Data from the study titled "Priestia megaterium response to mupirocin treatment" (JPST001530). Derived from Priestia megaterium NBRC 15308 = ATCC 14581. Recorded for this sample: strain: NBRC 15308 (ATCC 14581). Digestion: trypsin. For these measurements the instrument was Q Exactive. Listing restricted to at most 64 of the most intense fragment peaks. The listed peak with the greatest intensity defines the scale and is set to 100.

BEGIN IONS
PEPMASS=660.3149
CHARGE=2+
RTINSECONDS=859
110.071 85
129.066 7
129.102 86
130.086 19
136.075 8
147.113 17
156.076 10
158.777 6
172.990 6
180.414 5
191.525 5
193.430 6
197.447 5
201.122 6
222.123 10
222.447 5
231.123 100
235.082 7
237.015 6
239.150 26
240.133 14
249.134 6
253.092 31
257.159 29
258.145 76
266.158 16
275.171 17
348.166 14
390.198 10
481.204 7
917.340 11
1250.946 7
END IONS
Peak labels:
110.071 → H immonium
129.102 → y1-18
130.086 → y1-17
136.075 → Y immonium
147.113 → y1
249.134 → b2-17
257.159 → y2-18
258.145 → y2-17
266.158 → b2
275.171 → y2
390.198 → y3
481.204 → internal HDID
Ranked matches:
#1 KHDIDSYADQK - 0.90
Mods: none | Mass error: -0.1 ppm | Share of listed intensity explained: 57% | Order not shown by the fragments: K1-H2, D3-A8